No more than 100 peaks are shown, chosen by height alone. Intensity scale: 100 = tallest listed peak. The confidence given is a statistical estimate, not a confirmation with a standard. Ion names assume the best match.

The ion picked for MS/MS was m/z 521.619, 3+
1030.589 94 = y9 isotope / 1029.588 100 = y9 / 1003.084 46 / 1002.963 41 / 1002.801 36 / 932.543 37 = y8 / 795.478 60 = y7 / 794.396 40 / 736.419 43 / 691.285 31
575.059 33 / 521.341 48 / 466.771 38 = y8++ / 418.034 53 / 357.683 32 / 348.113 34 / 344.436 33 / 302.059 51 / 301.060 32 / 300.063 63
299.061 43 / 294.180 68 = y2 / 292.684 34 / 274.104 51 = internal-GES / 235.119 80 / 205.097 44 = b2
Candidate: FGESIPHFLGAIFK [0.85]
Modifications: none
Calculated monoisotopic mass: 1561.8293 Da
Explained intensity: 39%
Cleavages seen: 5 of 13
Source protein: Phosphate acyltransferase (plsX, Q8KAP3)
Position in protein: 234-247
Organism: Chlorobaculum tepidum
Stretches of unproven order: F1-G2, E3-I5, F8-I12, F13-K14

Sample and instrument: The biological material was derived from Chlorobaculum tepidum TLS. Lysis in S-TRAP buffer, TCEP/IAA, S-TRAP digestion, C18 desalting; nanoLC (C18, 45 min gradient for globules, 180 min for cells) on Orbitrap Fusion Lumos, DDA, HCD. The sample: material: whole cell lysate; time: 40 hours post incubation. Protein digestion was performed with trypsin. The peptide ions were fragmented by HCD.